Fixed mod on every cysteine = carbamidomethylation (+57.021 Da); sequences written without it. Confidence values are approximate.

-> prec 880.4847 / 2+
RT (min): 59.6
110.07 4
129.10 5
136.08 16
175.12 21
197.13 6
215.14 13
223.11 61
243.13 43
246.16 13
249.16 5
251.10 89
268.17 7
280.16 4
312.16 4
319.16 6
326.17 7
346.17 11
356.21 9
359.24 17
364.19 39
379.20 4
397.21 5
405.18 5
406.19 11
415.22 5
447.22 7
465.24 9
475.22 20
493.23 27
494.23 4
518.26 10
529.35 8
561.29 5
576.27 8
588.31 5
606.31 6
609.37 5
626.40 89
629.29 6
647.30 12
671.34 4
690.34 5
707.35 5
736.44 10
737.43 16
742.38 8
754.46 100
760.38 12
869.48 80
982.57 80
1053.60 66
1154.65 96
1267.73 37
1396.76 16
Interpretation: SYLELTALDQPGLLAR
Confidence in the match: confident
Precursor mass error: +1.8 ppm
Precursor neutral mass: 1758.955 Da
Residues the ladder does not order: S1-Y2, G12-L13
Assignments:
m/z 175.12: y1
m/z 246.16: y2
m/z 359.24: y3
m/z 529.35: y5
m/z 626.40: y6
m/z 754.46: y7
m/z 869.48: y8
m/z 982.57: y9
m/z 1053.60: y10
m/z 1154.65: y11
m/z 1267.73: y12
m/z 251.10: b2
m/z 364.19: b3
m/z 493.23: b4
m/z 606.31: b5
m/z 609.37: y6-NH3
m/z 737.43: y7-NH3
m/z 346.17: b3-H2O
m/z 475.22: b4-H2O
m/z 588.31: b5-H2O
m/z 760.38: b7-H2O
m/z 223.11: a2
m/z 465.24: a4
m/z 197.13: internal-LT-H2O
m/z 215.14: internal-LT
m/z 243.13: internal-LE
m/z 268.17: internal-PGL
m/z 356.21: internal-LEL
m/z 136.08: Y immonium

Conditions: Protease: trypsin. Measured on Q Exactive (HCD).